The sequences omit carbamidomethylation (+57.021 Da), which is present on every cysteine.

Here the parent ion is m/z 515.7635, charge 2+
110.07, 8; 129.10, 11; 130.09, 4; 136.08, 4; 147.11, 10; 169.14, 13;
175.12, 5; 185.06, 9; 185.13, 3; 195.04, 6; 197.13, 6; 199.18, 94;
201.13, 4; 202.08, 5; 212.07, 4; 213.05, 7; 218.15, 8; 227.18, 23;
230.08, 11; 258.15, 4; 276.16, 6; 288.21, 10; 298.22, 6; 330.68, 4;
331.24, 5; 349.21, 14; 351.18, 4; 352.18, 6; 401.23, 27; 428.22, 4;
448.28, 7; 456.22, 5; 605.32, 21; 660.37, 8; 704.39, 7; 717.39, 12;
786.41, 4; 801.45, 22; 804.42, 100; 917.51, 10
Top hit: DNPVSLEEK 0.99
Mods: none; Chemical formula: C43H71N11O18; Calculated mass: 1029.4979 Da; Error: +14.1 ppm; Explained intensity: 27%; Organism: Carnobacterium divergens; Precursor neutral mass: 1029.512 Da; Stretches of unproven order: D1-N2, S5-E7
Ion assignments: {"y7^2+": 401.23, "y7": 801.45, "y5": 605.32, "b2": 230.08, "y1-H2O": 129.10, "y1": 147.11, "y6": 704.39, "b2-NH3": 213.05, "y2": 276.16, "a2": 202.08, "b2-H2O": 212.07, "y1-NH3": 130.09, "y2-H2O": 258.15}
Likely interfering peptide: IISGPDVTTK, charge 2, m/z 515.80; its peaks: b2 227.18, y3 349.21, y4 448.28, y6 660.37, y7 717.39, y8 804.42, y9 917.51

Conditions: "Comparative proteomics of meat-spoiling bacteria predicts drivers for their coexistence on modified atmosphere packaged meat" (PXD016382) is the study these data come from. Conditions of this sample: material: bacterial cells; medium: meat simulation medium; time: exponential growth phase. Enzymatic digestion was performed using trypsin. Spectra from Q Exactive HF-X, fragmentation method HCD.